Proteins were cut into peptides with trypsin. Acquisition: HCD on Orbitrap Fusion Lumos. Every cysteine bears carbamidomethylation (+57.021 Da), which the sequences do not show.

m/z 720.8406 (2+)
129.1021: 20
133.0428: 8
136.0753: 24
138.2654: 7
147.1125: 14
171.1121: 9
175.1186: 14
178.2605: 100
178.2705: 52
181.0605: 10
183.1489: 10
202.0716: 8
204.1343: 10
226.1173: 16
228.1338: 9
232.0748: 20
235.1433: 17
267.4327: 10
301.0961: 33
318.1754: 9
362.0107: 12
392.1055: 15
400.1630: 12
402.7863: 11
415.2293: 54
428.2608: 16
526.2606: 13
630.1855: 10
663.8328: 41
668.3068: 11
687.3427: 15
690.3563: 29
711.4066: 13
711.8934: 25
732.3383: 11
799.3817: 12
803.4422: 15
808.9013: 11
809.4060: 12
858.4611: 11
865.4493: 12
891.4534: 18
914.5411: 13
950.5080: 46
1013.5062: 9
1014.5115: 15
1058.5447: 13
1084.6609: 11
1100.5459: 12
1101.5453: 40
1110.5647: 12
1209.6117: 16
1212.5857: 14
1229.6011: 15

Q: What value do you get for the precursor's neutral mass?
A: Mass (neutral) 1439.667 Da, computed as (m/z − 1.00728) × 2.

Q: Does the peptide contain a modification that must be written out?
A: Negative.

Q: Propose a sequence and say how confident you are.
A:
#1 ACCVFIFQPNGK: 0.99

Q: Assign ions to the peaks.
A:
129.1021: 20 y1-H2O
133.0428: 8 imm(C(cam))
136.0753: 24 ?
138.2654: 7 ?
147.1125: 14 y1
171.1121: 9 ?
175.1186: 14 ?
178.2605: 100 ?
178.2705: 52 ?
181.0605: 10 ?
183.1489: 10 ?
202.0716: 8 ?
204.1343: 10 y2
226.1173: 16 ?
228.1338: 9 ?
232.0748: 20 b2
235.1433: 17 ?
267.4327: 10 ?
301.0961: 33 ?
318.1754: 9 y3
362.0107: 12 ?
392.1055: 15 b3
400.1630: 12 ?
402.7863: 11 ?
415.2293: 54 y4
428.2608: 16 ?
526.2606: 13 y5-NH3
630.1855: 10 ?
663.8328: 41 ?
668.3068: 11 ?
687.3427: 15 ?
690.3563: 29 y6
711.4066: 13 ?
711.8934: 25 ?
732.3383: 11 ?
799.3817: 12 ?
803.4422: 15 y7
808.9013: 11 ?
809.4060: 12 ?
858.4611: 11 ?
865.4493: 12 ?
891.4534: 18 ?
914.5411: 13 ?
950.5080: 46 y8
1013.5062: 9 ?
1014.5115: 15 ?
1058.5447: 13 ?
1084.6609: 11 ?
1100.5459: 12 ?
1101.5453: 40 ?
1110.5647: 12 ?
1209.6117: 16 y10
1212.5857: 14 ?
1229.6011: 15 ?